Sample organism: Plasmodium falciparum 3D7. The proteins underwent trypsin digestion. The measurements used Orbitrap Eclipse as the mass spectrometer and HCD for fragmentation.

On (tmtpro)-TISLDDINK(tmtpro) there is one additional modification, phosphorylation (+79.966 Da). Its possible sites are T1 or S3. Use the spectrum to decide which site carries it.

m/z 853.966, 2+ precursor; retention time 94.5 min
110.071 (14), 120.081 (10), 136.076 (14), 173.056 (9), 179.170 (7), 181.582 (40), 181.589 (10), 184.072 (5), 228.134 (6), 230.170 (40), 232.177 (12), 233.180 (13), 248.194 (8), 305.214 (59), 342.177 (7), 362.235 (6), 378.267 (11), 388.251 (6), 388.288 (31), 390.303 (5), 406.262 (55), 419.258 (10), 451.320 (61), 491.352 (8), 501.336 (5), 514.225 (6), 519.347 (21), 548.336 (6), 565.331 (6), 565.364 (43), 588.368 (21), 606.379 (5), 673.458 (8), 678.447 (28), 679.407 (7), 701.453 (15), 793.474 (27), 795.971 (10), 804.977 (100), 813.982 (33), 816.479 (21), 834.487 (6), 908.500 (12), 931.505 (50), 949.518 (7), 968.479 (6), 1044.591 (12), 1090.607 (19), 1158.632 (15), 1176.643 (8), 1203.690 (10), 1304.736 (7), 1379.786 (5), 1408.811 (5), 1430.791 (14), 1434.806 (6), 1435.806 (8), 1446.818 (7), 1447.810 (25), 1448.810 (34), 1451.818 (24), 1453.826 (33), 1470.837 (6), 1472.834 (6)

The evidence from b1 at 406.262 and b2 at 519.347 fits S3 and not T1. The position is S3, as in (tmtpro)-TIS(ph)LDDINK(tmtpro).

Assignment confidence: 99%
Identified fragments: 228.13 (internal IN), 305.21 (whole tag), 378.27 (a1), 406.26 (b1), 451.32 (y1), 491.35 (a2), 501.34 (b2-H2O), 519.35 (b2), 548.34 (y2-NH3), 565.36 (y2), 588.37 (b3-H3PO4), 678.45 (y3), 701.45 (b4-H3PO4), 793.47 (y4), 804.98 (precursor-H3PO4^2), 816.48 (b5-H3PO4), 908.50 (y5), 931.51 (b6-H3PO4), 1044.59 (b7-H3PO4), 1090.61 (y7-H3PO4), 1158.63 (b8-H3PO4), 1203.69 (y8-H3PO4)